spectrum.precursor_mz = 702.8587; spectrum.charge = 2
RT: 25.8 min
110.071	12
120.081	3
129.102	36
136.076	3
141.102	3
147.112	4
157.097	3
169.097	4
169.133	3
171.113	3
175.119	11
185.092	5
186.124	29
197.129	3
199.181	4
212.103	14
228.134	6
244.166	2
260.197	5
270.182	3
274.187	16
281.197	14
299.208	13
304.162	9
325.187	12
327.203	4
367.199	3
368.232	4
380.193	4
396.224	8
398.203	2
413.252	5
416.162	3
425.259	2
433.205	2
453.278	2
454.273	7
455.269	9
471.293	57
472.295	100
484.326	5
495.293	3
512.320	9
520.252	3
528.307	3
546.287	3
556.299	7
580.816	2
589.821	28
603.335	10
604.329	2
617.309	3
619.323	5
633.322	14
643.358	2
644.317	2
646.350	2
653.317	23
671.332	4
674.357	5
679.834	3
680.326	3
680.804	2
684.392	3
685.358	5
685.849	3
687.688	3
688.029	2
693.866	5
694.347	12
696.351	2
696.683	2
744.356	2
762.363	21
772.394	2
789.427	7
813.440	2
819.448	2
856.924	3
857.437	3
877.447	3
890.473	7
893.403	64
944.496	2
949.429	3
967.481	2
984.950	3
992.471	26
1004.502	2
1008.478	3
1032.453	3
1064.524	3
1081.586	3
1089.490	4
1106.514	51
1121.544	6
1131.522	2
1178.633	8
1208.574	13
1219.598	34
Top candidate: GKLNVMESLEER (prob. 0.99)
Chemical formula: C58H101N17O21S
Calculated mass: 1403.7079 Da
Bond coverage: 11 of 11
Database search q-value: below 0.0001
Source protein: Cytidyltransferase-related domain protein (Amuc_1747, B2UMK9)
Position in protein: 45-56
Protein's organism: Akkermansia muciniphila
Neutral mass: 1403.703 Da
Residues whose order the peaks leave open: none
Marked peaks: 175.119 is y1+; 304.162 is y2+; 433.205 is y3+; 546.287 is y4+; 633.322 is y5+; 762.363 is y6+; 893.403 is y7+; 992.471 is y8+; 1106.514 is y9+; 1219.598 is y10+; 674.357 is y11++; 186.124 is b2+; 299.208 is b3+; 413.252 is b4+; 512.320 is b5+; 643.358 is b6+; 744.356 is y6-H2O+; 1089.490 is y9-NH3+; 169.097 is b2-NH3+; 281.197 is b3-H2O+; 396.224 is b4-NH3+; 495.293 is b5-NH3+; 484.326 is a5+; 694.347 is parent-NH3++; 327.203 is int(LNV)

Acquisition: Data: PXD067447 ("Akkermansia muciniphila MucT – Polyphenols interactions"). The sample derives from Akkermansia muciniphila ATCC BAA-835. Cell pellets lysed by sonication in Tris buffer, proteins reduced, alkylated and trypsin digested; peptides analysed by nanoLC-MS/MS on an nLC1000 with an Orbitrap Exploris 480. The protease used was trypsin. Instrument = Orbitrap Exploris 480; fragmentation = HCD.